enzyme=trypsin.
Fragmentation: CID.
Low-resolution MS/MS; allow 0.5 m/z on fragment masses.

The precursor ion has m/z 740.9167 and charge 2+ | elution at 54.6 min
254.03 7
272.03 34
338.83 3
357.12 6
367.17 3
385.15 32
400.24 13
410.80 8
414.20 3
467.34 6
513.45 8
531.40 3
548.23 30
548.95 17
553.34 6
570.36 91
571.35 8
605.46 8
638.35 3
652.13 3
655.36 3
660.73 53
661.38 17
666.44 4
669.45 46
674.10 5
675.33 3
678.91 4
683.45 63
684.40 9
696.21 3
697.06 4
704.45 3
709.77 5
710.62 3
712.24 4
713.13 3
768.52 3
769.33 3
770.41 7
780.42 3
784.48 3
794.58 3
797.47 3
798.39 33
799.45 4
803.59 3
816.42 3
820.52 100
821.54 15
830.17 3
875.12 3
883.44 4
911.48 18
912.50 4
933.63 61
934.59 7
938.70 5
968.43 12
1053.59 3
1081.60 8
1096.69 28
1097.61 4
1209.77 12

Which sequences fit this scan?
[Formyl]-DQLYLHIGLKPR
Confidence in the match: 0.90

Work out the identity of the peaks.
272.03 = b2; 357.12 = a3; 367.17 = b3-H2O; 385.15 = b3; 400.24 = y3; 410.80 = y7²⁺; 467.34 = y8²⁺; 513.45 = y4; 548.23 = b4; 548.95 = y9²⁺; 553.34 = y5-NH3; 570.36 = y5; 571.35 = y5+i; 661.38 = b5; 666.44 = y6-NH3; 669.45 = y11²⁺; 683.45 = y6; 684.40 = y6+i; 770.41 = a6; 780.42 = b6-H2O; 798.39 = b6; 799.45 = b6+i; 803.59 = y7-NH3; 820.52 = y7; 821.54 = y7+i; 883.44 = a7; 911.48 = b7; 912.50 = b7+i; 933.63 = y8; 934.59 = y8+i; 968.43 = b8; 1053.59 = a9; 1081.60 = b9; 1096.69 = y9; 1097.61 = y9+i; 1209.77 = y10

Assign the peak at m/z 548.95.
The signal at m/z 548.95 is annotated y9²⁺: the last 9 residues (YLHIGLKPR), charge 2+.

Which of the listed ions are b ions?
b2, b3, b4, b5, b6, b7, b8 and b9.

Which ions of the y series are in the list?
y3, y4, y5, y6, y7, y8, y9, y10 and y11.

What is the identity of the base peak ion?
The peak at m/z 820.52 is y7: the last 7 residues (HIGLKPR), charge 1+.